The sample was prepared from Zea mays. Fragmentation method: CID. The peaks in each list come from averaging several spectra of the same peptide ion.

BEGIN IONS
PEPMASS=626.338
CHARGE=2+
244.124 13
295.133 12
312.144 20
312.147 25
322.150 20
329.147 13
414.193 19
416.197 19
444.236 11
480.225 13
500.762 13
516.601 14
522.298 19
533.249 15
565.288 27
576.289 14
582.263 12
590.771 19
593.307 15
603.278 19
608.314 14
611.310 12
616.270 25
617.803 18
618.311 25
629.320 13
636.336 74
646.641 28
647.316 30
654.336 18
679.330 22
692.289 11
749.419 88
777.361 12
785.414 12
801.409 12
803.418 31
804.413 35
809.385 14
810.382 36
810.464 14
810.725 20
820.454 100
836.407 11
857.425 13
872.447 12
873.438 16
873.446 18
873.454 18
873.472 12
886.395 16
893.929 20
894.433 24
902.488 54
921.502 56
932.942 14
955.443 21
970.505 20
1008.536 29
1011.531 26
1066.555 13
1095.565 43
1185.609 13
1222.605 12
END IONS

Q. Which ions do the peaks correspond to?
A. 522.298 y4, 636.336 y5, 749.419 y6, 820.454 y7, 921.502 y8, 1008.536 y9, 1095.565 y10, 244.124 b3, 414.193 b5-H2O

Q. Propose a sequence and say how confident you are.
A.
  GVSSTAINSFIR 99%

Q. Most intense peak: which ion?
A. The ion at m/z 820.454 is y7, corresponding to the last 7 residues (AINSFIR), charge 1+.

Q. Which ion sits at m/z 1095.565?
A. m/z 1095.565 is identified as y10, representing the last 10 residues (SSTAINSFIR), charge 1+.

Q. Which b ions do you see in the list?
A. b3.

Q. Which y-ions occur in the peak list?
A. y4, y5, y6, y7, y8, y9 and y10.